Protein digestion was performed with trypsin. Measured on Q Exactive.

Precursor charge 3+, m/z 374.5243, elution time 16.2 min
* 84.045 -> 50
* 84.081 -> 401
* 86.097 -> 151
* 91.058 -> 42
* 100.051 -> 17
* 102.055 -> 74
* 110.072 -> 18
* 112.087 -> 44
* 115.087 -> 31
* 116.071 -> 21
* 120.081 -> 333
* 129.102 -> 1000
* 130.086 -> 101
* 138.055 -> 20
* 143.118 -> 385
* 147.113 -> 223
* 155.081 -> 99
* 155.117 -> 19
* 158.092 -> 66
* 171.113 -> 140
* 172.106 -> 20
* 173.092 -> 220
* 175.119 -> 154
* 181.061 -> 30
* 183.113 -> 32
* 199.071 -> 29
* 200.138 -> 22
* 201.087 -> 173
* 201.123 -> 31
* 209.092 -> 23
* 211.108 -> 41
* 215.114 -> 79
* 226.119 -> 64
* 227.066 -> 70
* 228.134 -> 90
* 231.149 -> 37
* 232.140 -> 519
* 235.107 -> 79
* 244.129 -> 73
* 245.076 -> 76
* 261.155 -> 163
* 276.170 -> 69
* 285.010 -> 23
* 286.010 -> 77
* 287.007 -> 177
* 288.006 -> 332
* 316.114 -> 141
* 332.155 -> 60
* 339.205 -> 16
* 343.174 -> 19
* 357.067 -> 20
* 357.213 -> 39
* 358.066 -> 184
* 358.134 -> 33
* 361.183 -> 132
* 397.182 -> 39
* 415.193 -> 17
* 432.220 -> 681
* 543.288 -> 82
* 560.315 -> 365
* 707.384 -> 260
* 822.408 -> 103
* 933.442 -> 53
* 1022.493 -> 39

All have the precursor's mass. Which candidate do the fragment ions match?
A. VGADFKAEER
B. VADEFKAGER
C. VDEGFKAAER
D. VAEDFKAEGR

D, VAEDFKAEGR. Totals of matched b and y ions: 3 for A, 7 for B, 2 for C and 9 for D.

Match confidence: almost certain, 99%
Matched peaks:
84.045  E-H2O immonium
84.081  K-NH3 immonium
102.055  E immonium
112.087  R-NH3 immonium
120.081  F immonium
143.118  a2
158.092  y1-NH3
171.113  b2
173.092  internal AE-CO
175.119  y1
200.138  internal KA
201.087  internal AE
215.114  y2-NH3
227.066  internal ED-H2O
232.140  y2
245.076  internal ED
276.170  internal FK
316.114  internal AED
343.174  y3-H2O
361.183  y3
415.193  y4-NH3
432.220  y4
543.288  y5-NH3
560.315  y5
707.384  y6
822.408  y7
933.442  y8-H2O
1022.493  y9